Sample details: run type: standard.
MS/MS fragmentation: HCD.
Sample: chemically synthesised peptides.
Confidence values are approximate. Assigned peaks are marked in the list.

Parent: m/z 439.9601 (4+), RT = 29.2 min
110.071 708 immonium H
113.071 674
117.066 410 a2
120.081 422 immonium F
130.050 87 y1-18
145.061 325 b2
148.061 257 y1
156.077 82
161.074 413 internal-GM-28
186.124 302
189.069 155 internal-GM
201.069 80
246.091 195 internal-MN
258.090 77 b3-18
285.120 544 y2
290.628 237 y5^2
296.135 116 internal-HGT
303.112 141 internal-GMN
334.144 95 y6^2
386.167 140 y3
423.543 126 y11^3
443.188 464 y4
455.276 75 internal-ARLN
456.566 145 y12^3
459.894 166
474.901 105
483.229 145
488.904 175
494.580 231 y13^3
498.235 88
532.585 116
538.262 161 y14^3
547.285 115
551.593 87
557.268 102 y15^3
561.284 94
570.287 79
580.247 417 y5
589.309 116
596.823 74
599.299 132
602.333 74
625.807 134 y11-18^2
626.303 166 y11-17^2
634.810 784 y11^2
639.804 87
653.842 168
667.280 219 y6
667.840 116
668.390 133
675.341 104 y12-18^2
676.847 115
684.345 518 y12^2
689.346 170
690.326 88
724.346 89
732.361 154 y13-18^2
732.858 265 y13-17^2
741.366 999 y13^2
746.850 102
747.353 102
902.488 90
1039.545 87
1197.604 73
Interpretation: SGMNVARLNFSHGTHE (99%)
Modified residues: none | Molecular formula: C73H113N25O24S | Monoisotopic mass: 1755.8111 Da | Mass error: +0.1 ppm | Share of listed intensity explained: 69% | Bond coverage: 11 of 15 | Neutral mass: 1755.811 Da